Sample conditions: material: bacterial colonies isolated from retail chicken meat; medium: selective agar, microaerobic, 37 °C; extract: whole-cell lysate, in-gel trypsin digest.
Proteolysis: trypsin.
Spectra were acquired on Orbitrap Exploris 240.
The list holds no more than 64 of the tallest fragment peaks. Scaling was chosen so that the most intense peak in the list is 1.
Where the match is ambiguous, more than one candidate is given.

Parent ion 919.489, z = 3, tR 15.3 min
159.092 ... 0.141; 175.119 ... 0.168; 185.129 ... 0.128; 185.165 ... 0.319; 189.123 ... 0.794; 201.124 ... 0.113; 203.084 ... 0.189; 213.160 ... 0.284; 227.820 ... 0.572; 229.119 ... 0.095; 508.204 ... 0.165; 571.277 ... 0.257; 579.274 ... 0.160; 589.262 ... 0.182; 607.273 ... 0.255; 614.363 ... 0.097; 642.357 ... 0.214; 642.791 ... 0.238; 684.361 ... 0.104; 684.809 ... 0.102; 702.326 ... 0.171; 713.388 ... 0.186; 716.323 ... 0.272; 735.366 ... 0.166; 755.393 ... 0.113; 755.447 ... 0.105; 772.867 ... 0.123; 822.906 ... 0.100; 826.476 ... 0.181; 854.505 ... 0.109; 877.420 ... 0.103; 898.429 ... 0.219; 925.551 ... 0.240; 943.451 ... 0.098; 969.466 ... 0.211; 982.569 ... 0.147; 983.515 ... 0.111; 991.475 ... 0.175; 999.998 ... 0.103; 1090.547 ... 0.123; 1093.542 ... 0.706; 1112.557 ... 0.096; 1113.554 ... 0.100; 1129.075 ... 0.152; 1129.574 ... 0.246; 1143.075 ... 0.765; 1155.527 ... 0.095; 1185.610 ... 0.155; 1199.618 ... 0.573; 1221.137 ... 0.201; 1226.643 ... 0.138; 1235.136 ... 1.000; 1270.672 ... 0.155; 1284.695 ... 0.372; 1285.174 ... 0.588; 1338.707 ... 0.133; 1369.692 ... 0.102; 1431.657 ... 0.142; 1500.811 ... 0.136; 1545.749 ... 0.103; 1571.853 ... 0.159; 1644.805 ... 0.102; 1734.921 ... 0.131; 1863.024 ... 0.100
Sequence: YGGTEVKYAGEEFLVLSARDVLAVIG, probability 0.99
Calculated mass: 2755.4432 Da | Matched intensity: 51% | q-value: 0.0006 | Residues whose order the peaks leave open: Y1-E5, G10-E11, V15-D20, I25-G26
Fragment ions: b23^2 1235.14, y2 189.12, b21^2 1143.08, b20^2 1093.54, b22^2 1199.62, int LV-CO 185.17, int LV 213.16, b13^2 716.32, b6 607.27, b12^2 642.79, b8 898.43, b9 969.47, b2-H2O 203.08, b6-H2O 589.26, b7 735.37, b5 508.20, a6 579.27, y10-H2O 982.57, int LA 185.13, b14^2 772.87, int LS 201.12, b11 1155.53, int EV 229.12